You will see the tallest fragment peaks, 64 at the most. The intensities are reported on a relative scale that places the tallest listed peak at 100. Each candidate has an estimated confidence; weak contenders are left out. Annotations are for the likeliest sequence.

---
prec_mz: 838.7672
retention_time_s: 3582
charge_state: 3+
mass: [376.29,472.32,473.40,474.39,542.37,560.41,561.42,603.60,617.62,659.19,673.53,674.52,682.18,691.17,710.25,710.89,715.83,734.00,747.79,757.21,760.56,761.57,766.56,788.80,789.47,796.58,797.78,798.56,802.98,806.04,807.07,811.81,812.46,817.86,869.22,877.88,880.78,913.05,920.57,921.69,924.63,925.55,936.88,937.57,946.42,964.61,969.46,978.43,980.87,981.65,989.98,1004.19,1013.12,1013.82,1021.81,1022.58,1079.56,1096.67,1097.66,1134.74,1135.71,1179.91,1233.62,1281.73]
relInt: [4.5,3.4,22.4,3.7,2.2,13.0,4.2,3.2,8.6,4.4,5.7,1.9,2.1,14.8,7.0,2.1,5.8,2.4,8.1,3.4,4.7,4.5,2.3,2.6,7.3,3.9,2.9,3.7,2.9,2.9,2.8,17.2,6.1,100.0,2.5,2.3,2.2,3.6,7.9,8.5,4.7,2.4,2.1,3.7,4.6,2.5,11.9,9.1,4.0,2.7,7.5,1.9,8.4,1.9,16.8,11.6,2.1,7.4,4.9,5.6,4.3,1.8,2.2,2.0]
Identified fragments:
473.40 y2
691.17 b10++
560.41 y3
969.46 b15-H2O++ or b15-NH3++
978.43 b15++
617.62 b9++
921.69 b14++
747.79 b11++
920.57 y6
1096.67 b8
673.53 y4
1134.74 y8
1097.66 b8 M+1
924.63 b6
760.56 y5
376.29 y1
1135.71 y8 M+1
561.42 y3 M+1
474.39 y2 M+1
472.32 b2
925.55 b6 M+1
1233.62 b9
1281.73 y9
674.52 y4 M+1
Putative peptide: [TMT6plex]-QNPQNIGDHM[Oxidation]LTC[Carbamidomethyl]SLSPK[TMT6plex] 99%
Mods: a TMT 6/10/11-plex tag on the N-terminus, oxidation on M10, carbamidomethylation on C13 and a TMT 6/10/11-plex tag on K18; Formula: C100[13C]8H178N28[15N]2O34S2; Precursor error: +1.0 ppm; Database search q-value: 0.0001; Protein's organism: Homo sapiens; Neutral mass: 2513.280 Da

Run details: Sample organism: Homo sapiens. The sample: run type: fraction series; strain: Jurkat; material: cells; health: T-cell acute lymphoblastic leukemia cell line; time: 4 hours; tmt channels: vehicle (DMSO) x3, ALV1 1 µM, ALV2 1 µM; fraction: 17. Proteins were subjected to digestion with trypsin. Instrument and fragmentation method: Orbitrap Fusion Lumos, CID. Fragment masses are of low resolution, good to about 0.5 m/z.